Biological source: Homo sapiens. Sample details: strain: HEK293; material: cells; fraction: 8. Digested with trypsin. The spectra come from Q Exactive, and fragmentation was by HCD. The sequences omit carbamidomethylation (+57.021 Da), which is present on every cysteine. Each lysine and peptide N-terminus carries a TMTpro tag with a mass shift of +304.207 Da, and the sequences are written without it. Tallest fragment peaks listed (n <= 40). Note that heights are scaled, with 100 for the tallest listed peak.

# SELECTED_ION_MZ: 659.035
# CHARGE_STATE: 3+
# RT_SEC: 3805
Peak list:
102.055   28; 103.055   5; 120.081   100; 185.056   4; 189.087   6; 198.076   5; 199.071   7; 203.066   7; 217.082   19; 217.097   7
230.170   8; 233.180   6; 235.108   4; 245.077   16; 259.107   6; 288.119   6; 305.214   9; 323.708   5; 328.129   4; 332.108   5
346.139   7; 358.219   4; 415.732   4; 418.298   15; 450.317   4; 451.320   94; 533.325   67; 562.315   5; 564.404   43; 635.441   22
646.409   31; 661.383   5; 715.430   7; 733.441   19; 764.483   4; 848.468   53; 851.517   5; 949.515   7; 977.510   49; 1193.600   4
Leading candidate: LDISDEFSEAIK, probability 0.99
Mods: only the fixed ones
Chemical formula: C76[13C]14H145N15[15N]4O29
Theoretical neutral mass: 1974.0807 Da
Taxon: Homo sapiens
Precursor neutral mass: 1974.083 Da
Order not shown by the fragments: none
Matched peaks:
102.055: immonium E
120.081: immonium F
185.056: internal SD-H2O
189.087: internal SE-CO
199.071: internal SE-H2O
203.066: internal SD
217.082: internal SE
217.097: internal FS-H2O
235.108: internal FS
245.077: internal DE
288.119: internal SEA
305.214: tag ion
332.108: internal SDE
418.298: b1
451.320: y1
533.325: b2
564.404: y2
635.441: y3
646.409: b3
715.430: b4-H2O
733.441: b4
764.483: y4
848.468: b5
851.517: y5
949.515: a6
977.510: b6
1193.600: b8-H2O